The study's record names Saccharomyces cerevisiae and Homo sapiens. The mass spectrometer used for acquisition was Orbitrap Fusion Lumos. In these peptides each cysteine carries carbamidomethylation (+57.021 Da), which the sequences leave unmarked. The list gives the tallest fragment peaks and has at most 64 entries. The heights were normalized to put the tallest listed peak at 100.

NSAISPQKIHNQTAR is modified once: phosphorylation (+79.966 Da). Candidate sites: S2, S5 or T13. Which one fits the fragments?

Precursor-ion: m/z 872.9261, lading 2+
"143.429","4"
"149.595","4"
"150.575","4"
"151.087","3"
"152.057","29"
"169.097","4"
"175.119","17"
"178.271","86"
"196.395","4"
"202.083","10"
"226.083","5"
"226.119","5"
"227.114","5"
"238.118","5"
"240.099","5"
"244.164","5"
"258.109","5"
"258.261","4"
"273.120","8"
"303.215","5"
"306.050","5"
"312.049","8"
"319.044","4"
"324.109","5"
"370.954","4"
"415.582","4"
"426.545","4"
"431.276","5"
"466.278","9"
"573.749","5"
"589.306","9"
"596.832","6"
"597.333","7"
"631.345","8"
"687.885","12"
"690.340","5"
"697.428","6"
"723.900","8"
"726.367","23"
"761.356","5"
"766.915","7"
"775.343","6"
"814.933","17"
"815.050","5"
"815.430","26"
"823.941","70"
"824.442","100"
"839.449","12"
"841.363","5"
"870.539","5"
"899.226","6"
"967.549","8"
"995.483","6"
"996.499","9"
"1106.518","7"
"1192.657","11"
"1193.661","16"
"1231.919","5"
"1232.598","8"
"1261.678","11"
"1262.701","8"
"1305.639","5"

The signal assigned to b2 at 202.083 and b3 at 273.120 is compatible with S5 and not with S2. Judged by y6 at 726.367, y7 at 839.449 and y10 at 1192.657, the fit is to S5 and not to T13. S5 bears the modification, and the peptide is NSAIS[Phospho]PQKIHNQTAR.

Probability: 0.99
Marked peaks: 175.119 = y1 | 202.083 = b2 | 273.120 = b3 | 589.306 = y5 | 596.832 = y10++ | 597.333 = y10++ 13C | 631.345 = y11-H3PO4++ | 687.885 = y12-H3PO4++ | 726.367 = y6 | 766.915 = y14-H3PO4++ | 823.941 = parent-H3PO4++ | 824.442 = parent-H3PO4++ 13C | 839.449 = y7 | 967.549 = y8 | 1192.657 = y10 | 1193.661 = y10 13C | 1261.678 = y11-H3PO4 | 1262.701 = y11-H3PO4 13C